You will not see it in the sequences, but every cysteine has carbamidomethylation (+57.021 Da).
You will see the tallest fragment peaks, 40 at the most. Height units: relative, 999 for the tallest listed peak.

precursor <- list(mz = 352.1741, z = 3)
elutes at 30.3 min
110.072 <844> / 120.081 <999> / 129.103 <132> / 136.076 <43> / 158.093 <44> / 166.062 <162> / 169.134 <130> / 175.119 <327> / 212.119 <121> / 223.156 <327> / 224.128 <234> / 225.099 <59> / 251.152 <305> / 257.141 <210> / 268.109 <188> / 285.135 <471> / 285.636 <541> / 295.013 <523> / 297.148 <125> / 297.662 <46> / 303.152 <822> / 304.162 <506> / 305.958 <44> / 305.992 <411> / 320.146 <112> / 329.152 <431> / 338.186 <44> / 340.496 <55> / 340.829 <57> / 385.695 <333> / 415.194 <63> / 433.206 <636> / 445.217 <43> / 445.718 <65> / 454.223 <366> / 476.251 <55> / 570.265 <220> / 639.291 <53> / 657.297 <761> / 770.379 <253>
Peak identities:
| m/z | ion |
|---|---|
| 175.119 | y_1 +R |
| 304.162 | y_2 +E |
| 433.206 | y_3 +E |
| 570.265 | y_4 +H |
| 285.636 | y_4++ |
| 657.297 | y_5 +S |
| 329.152 | y_5++ |
| 770.379 | y_6 +L |
| 385.695 | y_6++ |
| 454.223 | y_7++ +H |
| 303.152 | y_7+++ |
| 285.135 | b_2 +FH |
| 158.093 | y_1-NH3 |
| 415.194 | y_3-H2O |
| 639.291 | y_5-H2O |
| 320.146 | y_5-H2O++ |
| 445.217 | y_7-H2O++ |
| 257.141 | a_2 |
| 223.156 | int. HL-CO |
| 225.099 | int. SH |
| 251.152 | int. HL |
| 338.186 | int. HLS |
| 110.072 | imm H |
| 120.081 | imm F |
Putative peptide: FHLSHEER
Reliability: 99%
Molecular formula: C46H67N15O14
Calculated mass: 1053.4992 Da
Intensity explained: 79%
Bonds covered: 7 of 7
Protein match: Solute carrier family 53 member 1 (XPR1, Q9UBH6)
Location: 115-122
Species: Homo sapiens
Order not shown by the fragments: none

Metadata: The material is from Homo sapiens. Peptides were fragmented with HCD.